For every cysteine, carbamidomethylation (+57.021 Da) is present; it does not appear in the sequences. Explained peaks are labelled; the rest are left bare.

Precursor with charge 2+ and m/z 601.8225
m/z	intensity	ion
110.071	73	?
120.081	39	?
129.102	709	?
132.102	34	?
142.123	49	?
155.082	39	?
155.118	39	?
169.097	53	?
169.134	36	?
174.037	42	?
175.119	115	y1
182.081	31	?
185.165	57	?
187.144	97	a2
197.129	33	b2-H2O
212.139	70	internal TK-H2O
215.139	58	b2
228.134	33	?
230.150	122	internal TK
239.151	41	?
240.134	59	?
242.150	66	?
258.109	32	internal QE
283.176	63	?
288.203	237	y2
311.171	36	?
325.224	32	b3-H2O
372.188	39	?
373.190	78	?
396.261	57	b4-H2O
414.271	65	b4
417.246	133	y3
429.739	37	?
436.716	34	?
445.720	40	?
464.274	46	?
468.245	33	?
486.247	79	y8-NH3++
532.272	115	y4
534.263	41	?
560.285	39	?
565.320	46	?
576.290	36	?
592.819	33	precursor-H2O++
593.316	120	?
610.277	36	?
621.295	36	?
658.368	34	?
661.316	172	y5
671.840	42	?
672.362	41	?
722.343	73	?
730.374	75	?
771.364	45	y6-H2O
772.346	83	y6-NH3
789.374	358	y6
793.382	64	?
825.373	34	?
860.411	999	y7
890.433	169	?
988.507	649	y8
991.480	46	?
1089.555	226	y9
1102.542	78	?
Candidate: LTKAQEDELR
Confidence: firm
Mass error: +0.2 ppm
Explained intensity: 57%
Cleavages seen: 9 of 9
Source protein: Fructose-bisphosphate aldolase 1 (aldo-1, P54216)
Protein positions: 8-17
Organism: Caenorhabditis elegans

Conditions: This sample is of Caenorhabditis elegans origin. The sample: strain: syp-4::ha(ie29); gfp::cosa-1(meIs8); genotype: HA-tagged SYP-4, GFP-tagged COSA-1; material: meiotic nuclei from germline; time: young adult (48 hours after L1); medium: peptone-enriched nematode growth medium with E. coli OP50; treatment: bait: anti-HA antibody (SYP-4::HA); extract: anti-HA immunoprecipitation, in-gel digestion. The protease used was chymotrypsin.